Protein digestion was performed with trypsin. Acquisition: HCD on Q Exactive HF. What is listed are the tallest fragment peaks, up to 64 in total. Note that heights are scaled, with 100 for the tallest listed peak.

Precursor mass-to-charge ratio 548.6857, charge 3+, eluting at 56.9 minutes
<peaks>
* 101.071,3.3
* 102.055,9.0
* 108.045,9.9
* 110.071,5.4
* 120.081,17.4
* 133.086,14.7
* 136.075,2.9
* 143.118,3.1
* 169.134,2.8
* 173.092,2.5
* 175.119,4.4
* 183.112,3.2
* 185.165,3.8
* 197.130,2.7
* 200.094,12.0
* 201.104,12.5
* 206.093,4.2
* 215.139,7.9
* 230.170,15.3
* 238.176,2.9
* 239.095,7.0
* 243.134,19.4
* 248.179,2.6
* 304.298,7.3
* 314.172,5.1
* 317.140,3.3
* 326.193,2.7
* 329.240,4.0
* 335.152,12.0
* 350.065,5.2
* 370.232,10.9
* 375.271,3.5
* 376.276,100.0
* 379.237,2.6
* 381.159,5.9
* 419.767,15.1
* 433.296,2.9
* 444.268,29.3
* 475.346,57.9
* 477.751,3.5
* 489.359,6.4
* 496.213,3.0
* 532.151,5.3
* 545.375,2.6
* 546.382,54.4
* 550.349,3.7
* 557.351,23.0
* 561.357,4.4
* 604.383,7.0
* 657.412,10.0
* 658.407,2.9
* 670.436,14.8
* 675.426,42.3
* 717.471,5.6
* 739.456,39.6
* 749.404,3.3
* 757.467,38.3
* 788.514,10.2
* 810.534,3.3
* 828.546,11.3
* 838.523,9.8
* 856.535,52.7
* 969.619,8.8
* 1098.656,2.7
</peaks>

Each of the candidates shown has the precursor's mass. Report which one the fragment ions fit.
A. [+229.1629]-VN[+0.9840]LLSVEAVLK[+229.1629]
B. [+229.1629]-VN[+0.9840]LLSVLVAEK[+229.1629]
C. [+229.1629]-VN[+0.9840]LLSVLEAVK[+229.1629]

C, i.e. [+229.1629]-VN[+0.9840]LLSVLEAVK[+229.1629]. Matches (b and y ions) = 10 for A, 11 for B and 15 for C.

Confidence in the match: 99%
Annotation:
102.055: immonium E
215.139: LE-CO internal
230.170: whole tag
238.176: y2++
243.134: LE internal
314.172: LEA internal
329.240: b1+
376.276: y1+
444.268: b2+
475.346: y2+
546.382: y3+
557.351: b3+
657.412: y4-H2O+
658.407: y10++
670.436: b4+
675.426: y4+
739.456: b5-H2O+
757.467: b5+
788.514: y5+
828.546: a6+
838.523: b6-H2O+
856.535: b6+
969.619: b7+
1098.656: b8+